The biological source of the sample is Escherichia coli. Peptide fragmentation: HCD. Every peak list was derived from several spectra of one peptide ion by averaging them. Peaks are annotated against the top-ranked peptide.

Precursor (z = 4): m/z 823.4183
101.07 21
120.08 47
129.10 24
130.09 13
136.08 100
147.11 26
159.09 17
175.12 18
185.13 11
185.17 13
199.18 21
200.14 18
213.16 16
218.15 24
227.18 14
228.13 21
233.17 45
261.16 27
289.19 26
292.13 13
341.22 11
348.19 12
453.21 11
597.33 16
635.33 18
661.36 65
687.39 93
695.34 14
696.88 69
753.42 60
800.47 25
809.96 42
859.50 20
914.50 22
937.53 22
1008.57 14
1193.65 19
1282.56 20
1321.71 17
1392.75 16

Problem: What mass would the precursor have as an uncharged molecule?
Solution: 3289.644 Da = 4 × (m/z − 1.00728).

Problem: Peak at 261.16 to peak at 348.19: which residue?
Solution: With a residue mass of 87.03, serine (S) matches the gap of 87.03.

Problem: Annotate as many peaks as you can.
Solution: y1 (147.11); y2 (218.15); y3 (289.19); y7 (687.39); y8 (800.47); y9 (937.53); y10 (1008.57); y13 (1193.65); y13 2+ (597.33); y15 (1321.71); y15 2+ (661.36); y16 (1392.75); y16 2+ (696.88); y17 2+ (753.42); y18 2+ (809.96); y19 2+ (859.50); b2 (261.16); b3 (348.19); b6 (695.34); b12 (1282.56); y1-H2O (129.10); y1-NH3 (130.09); y2-H2O (200.14); a2 (233.17); internal IA (185.13); internal VI-CO (185.17); internal II-CO (199.18); internal VI (213.16); internal II (227.18); internal QV (228.13); internal YQ (292.13); internal QVI (341.22); internal FSFA (453.21); Imm-Q (101.07); Imm-F (120.08); Imm-Y (136.08)

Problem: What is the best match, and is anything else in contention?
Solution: LFSFAESAEENGYQVIIAGAGGAAHLPGMIAAK
Match confidence: 0.99

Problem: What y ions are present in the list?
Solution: y1, y2, y3, y7, y8, y9, y10, y13, y15, y16, y17, y18 and y19.

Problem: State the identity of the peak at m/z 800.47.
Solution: You are looking at y8 at m/z 800.47, which corresponds to the last 8 residues (LPGMIAAK), charge 1+.

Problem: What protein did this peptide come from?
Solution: N5-carboxyaminoimidazole ribonucleotide mutase (purE, P0AG18), residues 51 to 83.